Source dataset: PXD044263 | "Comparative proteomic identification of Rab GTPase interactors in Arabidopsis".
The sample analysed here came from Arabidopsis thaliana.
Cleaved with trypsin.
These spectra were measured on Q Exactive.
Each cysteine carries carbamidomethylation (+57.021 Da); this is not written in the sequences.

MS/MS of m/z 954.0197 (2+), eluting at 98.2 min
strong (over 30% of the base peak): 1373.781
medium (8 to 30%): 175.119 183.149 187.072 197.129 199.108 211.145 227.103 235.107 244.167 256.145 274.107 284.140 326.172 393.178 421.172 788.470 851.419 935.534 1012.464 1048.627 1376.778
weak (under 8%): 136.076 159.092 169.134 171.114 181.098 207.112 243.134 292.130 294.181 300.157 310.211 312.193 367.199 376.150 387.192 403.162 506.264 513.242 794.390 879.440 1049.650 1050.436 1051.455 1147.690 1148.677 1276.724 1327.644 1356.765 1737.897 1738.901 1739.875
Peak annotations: [(175.119, "y1 +R"), (788.470, "y7"), (935.534, "y8 +F"), (1048.627, "y9 +L"), (1147.690, "y10 +V"), (1276.724, "y11 +E"), (1373.781, "y12 +P"), (235.107, "b2 +FS"), (292.130, "b3 +G"), (421.172, "b4 +E"), (1356.765, "y12-NH3"), (403.162, "b4-H2O"), (207.112, "a2"), (393.178, "a4"), (183.149, "internal IP-CO"), (187.072, "internal GE"), (199.108, "internal PE-CO"), (211.145, "internal IP"), (227.103, "internal PE"), (243.134, "internal EI"), (300.157, "internal GEI"), (326.172, "internal PEV")]
Proposed peptide: FSGEIPEVLFSLSNLVR
Conf.: 99%
Chemical formula: C88H139N21O26
Precursor error: +2.5 ppm
Matched intensity: 63%
Cleavages seen: 10 of 16
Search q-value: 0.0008
Neutral mass: 1906.025 Da